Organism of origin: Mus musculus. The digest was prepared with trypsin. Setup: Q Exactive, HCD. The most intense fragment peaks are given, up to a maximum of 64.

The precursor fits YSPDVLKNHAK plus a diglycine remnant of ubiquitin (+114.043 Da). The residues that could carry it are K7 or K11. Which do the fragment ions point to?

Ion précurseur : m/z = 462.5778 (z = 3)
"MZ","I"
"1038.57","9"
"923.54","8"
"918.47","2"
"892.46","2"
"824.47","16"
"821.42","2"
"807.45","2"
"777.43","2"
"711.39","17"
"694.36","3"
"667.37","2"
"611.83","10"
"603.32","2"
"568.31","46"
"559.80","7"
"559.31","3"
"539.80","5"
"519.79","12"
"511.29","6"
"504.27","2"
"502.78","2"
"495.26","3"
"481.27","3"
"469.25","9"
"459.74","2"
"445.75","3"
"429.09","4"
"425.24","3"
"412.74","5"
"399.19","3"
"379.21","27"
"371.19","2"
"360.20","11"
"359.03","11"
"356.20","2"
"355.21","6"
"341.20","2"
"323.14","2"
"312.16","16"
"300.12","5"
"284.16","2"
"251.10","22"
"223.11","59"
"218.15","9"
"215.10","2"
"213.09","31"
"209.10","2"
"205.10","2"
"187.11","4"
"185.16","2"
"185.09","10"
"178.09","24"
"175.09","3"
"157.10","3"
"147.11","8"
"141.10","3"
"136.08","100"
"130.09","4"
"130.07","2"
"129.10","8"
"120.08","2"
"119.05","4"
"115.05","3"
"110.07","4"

There is a fit between y1 at 147.11, y2 at 218.15 and y3 at 355.21 and K7, and none between y1 at 147.11, y2 at 218.15 and y3 at 355.21 and K11. The site is K7, that is, YSPDVLK(gg)NHAK.

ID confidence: 99%
Peaks accounted for:
ion	m/z
H immonium	110.07
y1-H2O	129.10
y1-NH3	130.09
Y immonium	136.08
y1	147.11
SP-CO internal	157.10
SP internal	185.09
DV-CO internal	187.11
HA internal	209.10
PD internal	213.09
DV internal	215.10
y2	218.15
a2	223.11
b2	251.10
SPD internal	300.12
PDV internal	312.16
NHA internal	323.14
y3	355.21
y5^2	356.20
y9^3	379.21
SPDV internal	399.19
y6^2	412.74
PDVL internal	425.24
y4	469.25
y8^2	519.79
y9-H2O^2	559.31
y9-NH3^2	559.80
y9^2	568.31
y10-NH3^2	603.32
y10^2	611.83
PDVLK(gg) internal	667.37
y5-NH3	694.36
y5	711.39
y6-NH3	807.45
y6	824.47
y7	923.54
y8	1038.57